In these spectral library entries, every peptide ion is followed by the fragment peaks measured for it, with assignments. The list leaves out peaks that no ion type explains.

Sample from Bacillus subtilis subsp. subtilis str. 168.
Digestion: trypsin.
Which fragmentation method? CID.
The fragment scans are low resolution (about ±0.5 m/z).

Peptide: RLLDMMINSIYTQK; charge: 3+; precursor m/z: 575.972
> 987.7, 12 "b8"
> 874.5, 9 "b7 M+1"
> 873.5, 31 "b7"
> 854.6, 10 "y7 M+1"
> 853.5, 43 "y7"
> 790.6, 13 "b13(2+)"
> 761.5, 22 "b6 M+1"
> 760.5, 100 "b6"
> 739.4, 20 "y6"
> 675.9, 15 "b11(2+)"
> 653.5, 12 "y5 M+1"
> 652.4, 29 "y5"
> 629.4, 28 "b5"
> 540.4, 14 "y4 M+1"
> 539.3, 74 "y4"
> 537.8, 25 "b9(2+)"
> 483.8, 14 "y8(2+)"
> 437.3, 29 "b7(2+)"
> 427.4, 14 "y7(2+)"
> 376.2, 21 "y3"
Posterior probability: 0.99

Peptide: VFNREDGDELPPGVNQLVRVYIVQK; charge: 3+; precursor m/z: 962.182
> 1614.1, 14 "y14 M+1"
> 1613.1, 14 "y14"
> 1370.0, 45 "b24(2+)"
> 1306.0, 100 "b23(2+)"
> 1256.5, 79 "b22(2+)"
> 1199.9, 38 "b21(2+)"
> 1176.7, 56 "b10 M+1"
> 1175.6, 91 "b10"
> 1118.5, 16 "b20(2+)"
> 1062.7, 67 "y19(2+)"
> 941.2, 47 "b17(2+)"
> 934.5, 26 "b8 M+1"
> 933.5, 40 "b8"
> 912.3, 13 "y16(2+)"
> 905.5, 12 "y7"
> 855.8, 86 "y15(2+)"
> 762.4, 15 "b6 M+1"
> 761.4, 36 "b6"
Posterior probability: 0.99